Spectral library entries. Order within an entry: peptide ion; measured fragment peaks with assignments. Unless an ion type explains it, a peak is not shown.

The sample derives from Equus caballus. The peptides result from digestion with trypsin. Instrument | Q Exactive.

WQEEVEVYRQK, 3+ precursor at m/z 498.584
101.071	58	imm. Q
102.055	414	imm. E
112.087	45	imm. R-NH3
129.102	391	y1-H2O
130.086	169	y1-NH3
136.075	265	imm. Y
147.112	200	y1
159.091	999	imm. W
258.144	78	y2-NH3
298.118	109	b2-NH3
402.721	50	y6-H2O++
431.271	104	y3
461.259	51	y7++
577.307	63	y4-NH3
594.334	232	y4
645.823	59	y10-NH3++
693.402	207	y5
804.435	58	y6-H2O
822.444	271	y6
921.514	100	y7
Conf.: near certain, 99%

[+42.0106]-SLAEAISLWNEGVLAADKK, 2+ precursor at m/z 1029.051
129.102	189	y1-H2O
147.112	50	y1
159.091	94	imm. W
185.128	91	internal-LA
201.087	336	internal-AE
225.123	383	b2-H2O
243.133	509	b2
272.124	147	internal-AEA
275.207	137	y2
314.170	999	b3
385.208	50	internal-LAEA
443.213	848	b4
461.270	93	y4
514.249	429	b5
532.307	172	y5
645.392	113	y6
801.479	117	y8
1044.565	129	y10
1230.646	158	y11
1430.759	233	y13
Conf.: near certain, 99%